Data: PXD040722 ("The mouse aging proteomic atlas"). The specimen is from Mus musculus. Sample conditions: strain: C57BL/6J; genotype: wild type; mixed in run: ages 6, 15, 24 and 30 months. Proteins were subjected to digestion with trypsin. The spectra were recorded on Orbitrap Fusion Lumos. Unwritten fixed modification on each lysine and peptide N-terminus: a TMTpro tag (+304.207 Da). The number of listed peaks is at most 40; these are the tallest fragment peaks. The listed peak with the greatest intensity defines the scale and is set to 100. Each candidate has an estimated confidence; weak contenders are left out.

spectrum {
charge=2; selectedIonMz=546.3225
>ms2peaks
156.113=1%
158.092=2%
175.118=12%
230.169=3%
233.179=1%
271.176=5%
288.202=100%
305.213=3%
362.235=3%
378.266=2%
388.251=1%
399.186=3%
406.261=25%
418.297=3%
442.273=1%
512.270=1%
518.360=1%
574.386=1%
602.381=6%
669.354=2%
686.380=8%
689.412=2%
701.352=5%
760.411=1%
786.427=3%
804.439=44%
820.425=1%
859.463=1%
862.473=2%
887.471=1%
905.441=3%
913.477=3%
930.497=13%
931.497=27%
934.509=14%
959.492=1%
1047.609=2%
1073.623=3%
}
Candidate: TPVSDLR
Posterior probability: 99%
Elemental formula: C41[13C]7H83N11[15N]2O15
Precursor error: -0.2 ppm
Intensity explained: 71%
Bond coverage: 5 of 6
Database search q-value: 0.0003
Protein: Titin (Ttn, A2ASS6)
Location: 22413-22419
Species: Mus musculus
Observed mass: 1090.630 Da
Residues whose order the peaks leave open: P2-V3
Annotation: [(175.118, "y1 +R"), (288.202, "y2 +L"), (686.380, "y6"), (406.261, "b1 +T"), (602.381, "b3 +PV"), (689.412, "b4 +S"), (804.439, "b5 +D"), (158.092, "y1-NH3"), (271.176, "y2-NH3"), (669.354, "y6-NH3"), (786.427, "b5-H2O"), (378.266, "a1"), (574.386, "a3"), (399.186, "PVSD internal"), (512.270, "PVSDL internal"), (305.213, "tag ion")]